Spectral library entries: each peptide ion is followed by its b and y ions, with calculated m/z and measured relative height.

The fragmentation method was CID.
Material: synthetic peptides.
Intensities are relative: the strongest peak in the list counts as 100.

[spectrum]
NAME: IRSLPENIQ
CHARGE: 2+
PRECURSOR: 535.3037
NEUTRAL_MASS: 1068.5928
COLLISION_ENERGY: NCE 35
|| mass/charge || rel. int. || annotation ||
|| 260.160 || 10 || y2+ ||
|| 270.192 || 6 || b2+ ||
|| 357.224 || 3 || b3+ ||
|| 374.203 || 5 || y3+ ||
|| 405.727 || 7 || b7++ ||
|| 462.269 || 67 || b8++ ||
|| 470.309 || 67 || b4+ ||
|| 478.762 || 1 || y8++ ||
|| 503.246 || 4 || y4+ ||
|| 567.361 || 3 || b5+ ||
|| 600.299 || 60 || y5+ ||
|| 696.404 || 8 || b6+ ||
|| 713.383 || 2 || y6+ ||
|| 800.415 || 5 || y7+ ||
|| 810.447 || 24 || b7+ ||
|| 923.531 || 100 || b8+ ||

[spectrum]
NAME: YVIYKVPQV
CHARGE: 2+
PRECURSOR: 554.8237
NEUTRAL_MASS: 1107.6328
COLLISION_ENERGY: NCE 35
|| mass/charge || rel. int. || annotation ||
|| 263.139 || 55 || b2+ ||
|| 343.198 || 26 || y3+ ||
|| 376.223 || 15 || b3+ ||
|| 423.758 || 20 || y7++ ||
|| 442.266 || 6 || y4+ ||
|| 473.292 || 1 || y8++ ||
|| 496.284 || 36 || b8++ ||
|| 539.286 || 7 || b4+ ||
|| 570.361 || 13 || y5+ ||
|| 667.381 || 4 || b5+ ||
|| 733.424 || 44 || y6+ ||
|| 766.450 || 27 || b6+ ||
|| 846.508 || 100 || y7+ ||
|| 863.503 || 3 || b7+ ||
|| 991.561 || 3 || b8+ ||

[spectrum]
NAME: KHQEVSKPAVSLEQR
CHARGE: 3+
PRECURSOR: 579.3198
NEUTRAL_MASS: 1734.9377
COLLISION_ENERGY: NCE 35
|| mass/charge || rel. int. || annotation ||
|| 266.161 || 9 || b2+ ||
|| 303.178 || 21 || y2+ ||
|| 419.233 || 9 || b7++ ||
|| 432.220 || 9 || y3+ ||
|| 450.251 || 48 || y8++ ||
|| 503.277 || 9 || b9++ ||
|| 514.298 || 6 || y9++ ||
|| 523.262 || 3 || b4+ ||
|| 545.304 || 12 || y4+ ||
|| 552.812 || 18 || b10++ ||
|| 557.814 || 9 || y10++ ||
|| 607.349 || 9 || y11++ ||
|| 622.331 || 9 || b5+ ||
|| 632.336 || 42 || y5+ ||
|| 652.870 || 6 || b12++ ||
|| 671.870 || 12 || y12++ ||
|| 709.363 || 18 || b6+ ||
|| 717.391 || 24 || b13++ ||
|| 731.405 || 27 || y6+ ||
|| 735.899 || 48 || y13++ ||
|| 802.442 || 12 || y7+ ||
|| 804.429 || 100 || y14++ ||
|| 837.458 || 27 || b7+ ||
|| 899.495 || 42 || y8+ ||

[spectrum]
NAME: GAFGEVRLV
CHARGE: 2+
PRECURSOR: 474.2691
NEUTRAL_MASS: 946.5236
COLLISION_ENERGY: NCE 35
|| mass/charge || rel. int. || annotation ||
|| 231.170 || 15 || y2+ ||
|| 276.134 || 9 || b3+ ||
|| 333.156 || 8 || b4+ ||
|| 359.188 || 3 || b7++ ||
|| 387.271 || 21 || y3+ ||
|| 410.240 || 100 || y7++ ||
|| 415.730 || 8 || b8++ ||
|| 445.758 || 19 || y8++ ||
|| 462.198 || 12 || b5+ ||
|| 486.340 || 26 || y4+ ||
|| 561.267 || 12 || b6+ ||
|| 615.382 || 12 || y5+ ||
|| 672.404 || 33 || y6+ ||
|| 717.368 || 16 || b7+ ||
|| 819.472 || 5 || y7+ ||
|| 830.452 || 7 || b8+ ||

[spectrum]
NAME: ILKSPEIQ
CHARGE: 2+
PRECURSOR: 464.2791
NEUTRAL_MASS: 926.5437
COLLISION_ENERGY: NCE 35
|| mass/charge || rel. int. || annotation ||
|| 147.076 || 12 || y1+ ||
|| 227.175 || 29 || b2+ ||
|| 260.160 || 7 || y2+ ||
|| 270.181 || 3 || b5++ ||
|| 334.703 || 16 || b6++ ||
|| 351.195 || 2 || y6++ ||
|| 355.270 || 9 || b3+ ||
|| 389.203 || 2 || y3+ ||
|| 391.245 || 3 || b7++ ||
|| 407.737 || 3 || y7++ ||
|| 442.302 || 16 || b4+ ||
|| 486.256 || 6 || y4+ ||
|| 539.355 || 2 || b5+ ||
|| 573.288 || 31 || y5+ ||
|| 668.398 || 15 || b6+ ||
|| 701.383 || 100 || y6+ ||
|| 781.482 || 35 || b7+ ||
|| 814.467 || 12 || y7+ ||

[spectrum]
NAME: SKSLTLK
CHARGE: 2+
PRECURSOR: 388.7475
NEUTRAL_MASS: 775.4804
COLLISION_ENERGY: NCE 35
|| mass/charge || rel. int. || annotation ||
|| 147.113 || 6 || y1+ ||
|| 216.134 || 18 || b2+ ||
|| 260.197 || 3 || y2+ ||
|| 303.166 || 2 || b3+ ||
|| 345.231 || 10 || y6++ ||
|| 361.245 || 7 || y3+ ||
|| 416.250 || 2 || b4+ ||
|| 474.329 || 8 || y4+ ||
|| 517.298 || 8 || b5+ ||
|| 561.361 || 100 || y5+ ||
|| 630.382 || 6 || b6+ ||

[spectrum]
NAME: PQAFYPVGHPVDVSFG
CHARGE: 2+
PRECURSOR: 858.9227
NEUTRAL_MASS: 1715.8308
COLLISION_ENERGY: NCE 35
|| mass/charge || rel. int. || annotation ||
|| 297.156 || 13 || b3+ ||
|| 310.140 || 2 || y3+ ||
|| 409.208 || 2 || y4+ ||
|| 444.224 || 11 || b4+ ||
|| 499.248 || 3 || b9++ ||
|| 507.256 || 2 || y10++ ||
|| 524.235 || 2 || y5+ ||
|| 597.309 || 3 || b11++ ||
|| 607.287 || 29 || b5+ ||
|| 623.304 || 6 || y6+ ||
|| 637.314 || 2 || y12++ ||
|| 654.822 || 34 || b12++ ||
|| 704.340 || 35 || b6+ ||
|| 710.848 || 2 || y13++ ||
|| 720.356 || 39 || y7+ ||
|| 746.367 || 2 || y14++ ||
|| 747.872 || 29 || b14++ ||
|| 803.409 || 21 || b7+ ||
|| 810.396 || 3 || y15++ ||
|| 821.407 || 30 || b15++ ||
|| 914.437 || 23 || y9+ ||
|| 997.489 || 59 || b9+ ||
|| 1013.505 || 4 || y10+ ||
|| 1094.542 || 2 || b10+ ||
|| 1110.558 || 100 || y11+ ||
|| 1193.610 || 12 || b11+ ||
|| 1273.621 || 25 || y12+ ||
|| 1308.637 || 8 || b12+ ||
|| 1407.706 || 6 || b13+ ||
|| 1420.690 || 10 || y13+ ||
|| 1491.727 || 16 || y14+ ||
|| 1494.738 || 2 || b14+ ||

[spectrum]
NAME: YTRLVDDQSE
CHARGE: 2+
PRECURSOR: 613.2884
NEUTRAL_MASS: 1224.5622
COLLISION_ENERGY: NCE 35
|| mass/charge || rel. int. || annotation ||
|| 235.092 || 26 || y2+ ||
|| 265.118 || 3 || b2+ ||
|| 363.151 || 9 || y3+ ||
|| 421.219 || 18 || b3+ ||
|| 432.217 || 6 || b7++ ||
|| 478.178 || 11 || y4+ ||
|| 481.233 || 7 || y8++ ||
|| 496.246 || 16 || b8++ ||
|| 531.757 || 23 || y9++ ||
|| 534.303 || 15 || b4+ ||
|| 539.762 || 69 || b9++ ||
|| 593.205 || 25 || y5+ ||
|| 633.372 || 100 || b5+ ||
|| 692.273 || 10 || y6+ ||
|| 748.399 || 40 || b6+ ||
|| 805.357 || 14 || y7+ ||
|| 863.426 || 39 || b7+ ||
|| 961.458 || 14 || y8+ ||
|| 991.484 || 87 || b8+ ||
|| 1062.506 || 4 || y9+ ||
|| 1078.516 || 32 || b9+ ||

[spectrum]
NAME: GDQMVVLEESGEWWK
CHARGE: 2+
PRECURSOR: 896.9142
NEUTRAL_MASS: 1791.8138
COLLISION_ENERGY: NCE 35
|| mass/charge || rel. int. || annotation ||
|| 301.114 || 7 || b3+ ||
|| 333.192 || 24 || y2+ ||
|| 432.155 || 8 || b4+ ||
|| 461.209 || 1 || y7++ ||
|| 519.271 || 61 || y3+ ||
|| 531.223 || 42 || b5+ ||
|| 582.272 || 2 || y9++ ||
|| 630.292 || 55 || b6+ ||
|| 631.806 || 18 || y10++ ||
|| 648.314 || 43 || y4+ ||
|| 681.340 || 3 || y11++ ||
|| 705.336 || 99 || y5+ ||
|| 743.376 || 62 || b7+ ||
|| 746.861 || 4 || y12++ ||
|| 792.367 || 69 || y6+ ||
|| 810.890 || 5 || y13++ ||
|| 872.418 || 54 || b8+ ||
|| 921.410 || 64 || y7+ ||
|| 1001.461 || 51 || b9+ ||
|| 1050.453 || 100 || y8+ ||
|| 1088.493 || 70 || b10+ ||
|| 1145.514 || 26 || b11+ ||
|| 1163.537 || 96 || y9+ ||
|| 1262.605 || 88 || y10+ ||
|| 1274.557 || 66 || b12+ ||
|| 1361.674 || 20 || y11+ ||
|| 1460.636 || 32 || b13+ ||
|| 1492.714 || 6 || y12+ ||
|| 1646.716 || 35 || b14+ ||

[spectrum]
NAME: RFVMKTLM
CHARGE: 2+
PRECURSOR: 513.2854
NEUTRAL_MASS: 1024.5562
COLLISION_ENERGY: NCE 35
|| mass/charge || rel. int. || annotation ||
|| 150.058 || 2 || y1+ ||
|| 263.142 || 15 || y2+ ||
|| 304.177 || 2 || b2+ ||
|| 331.694 || 2 || b5++ ||
|| 364.190 || 68 || y3+ ||
|| 382.218 || 22 || b6++ ||
|| 403.245 || 19 || b3+ ||
|| 438.760 || 66 || b7++ ||
|| 492.285 || 7 || y4+ ||
|| 534.286 || 37 || b4+ ||
|| 623.326 || 3 || y5+ ||
|| 662.381 || 100 || b5+ ||
|| 763.428 || 20 || b6+ ||
|| 869.462 || 2 || y7+ ||
|| 876.512 || 6 || b7+ ||